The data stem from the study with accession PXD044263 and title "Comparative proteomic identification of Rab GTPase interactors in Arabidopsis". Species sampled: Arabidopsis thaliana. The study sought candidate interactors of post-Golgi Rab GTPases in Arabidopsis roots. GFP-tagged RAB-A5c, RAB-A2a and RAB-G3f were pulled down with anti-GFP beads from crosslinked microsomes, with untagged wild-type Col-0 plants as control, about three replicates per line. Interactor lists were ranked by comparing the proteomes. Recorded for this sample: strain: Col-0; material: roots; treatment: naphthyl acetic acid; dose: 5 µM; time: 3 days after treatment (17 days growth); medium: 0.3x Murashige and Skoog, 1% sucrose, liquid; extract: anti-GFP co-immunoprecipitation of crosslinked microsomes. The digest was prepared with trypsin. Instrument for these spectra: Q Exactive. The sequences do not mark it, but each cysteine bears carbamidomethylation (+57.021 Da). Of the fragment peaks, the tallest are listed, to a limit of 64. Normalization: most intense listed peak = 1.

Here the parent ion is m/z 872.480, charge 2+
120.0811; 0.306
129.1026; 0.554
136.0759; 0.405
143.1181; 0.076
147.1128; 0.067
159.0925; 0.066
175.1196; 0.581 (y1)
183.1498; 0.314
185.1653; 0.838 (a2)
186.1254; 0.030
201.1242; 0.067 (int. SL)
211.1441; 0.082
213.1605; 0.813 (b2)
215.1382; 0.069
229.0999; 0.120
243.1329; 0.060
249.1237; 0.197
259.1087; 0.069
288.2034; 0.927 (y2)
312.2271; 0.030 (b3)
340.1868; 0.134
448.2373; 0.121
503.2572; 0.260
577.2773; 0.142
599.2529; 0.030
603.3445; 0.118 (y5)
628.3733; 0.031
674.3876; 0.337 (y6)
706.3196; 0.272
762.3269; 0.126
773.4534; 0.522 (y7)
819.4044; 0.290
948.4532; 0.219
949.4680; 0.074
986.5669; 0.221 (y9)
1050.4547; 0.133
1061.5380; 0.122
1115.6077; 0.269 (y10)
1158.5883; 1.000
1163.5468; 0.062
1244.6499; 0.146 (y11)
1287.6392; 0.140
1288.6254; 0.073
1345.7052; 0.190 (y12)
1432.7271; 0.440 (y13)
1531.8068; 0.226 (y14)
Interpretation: VIVSTEENVVASLDLR (99%)
Molecular formula: C75H130N20O27
Theoretical neutral mass: 1742.9414 Da
Share of listed intensity explained: 50%
Backbone bonds with an ion: 11 of 15
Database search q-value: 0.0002
Residues whose order the peaks leave open: V1-I2, N8-V9, S12-D14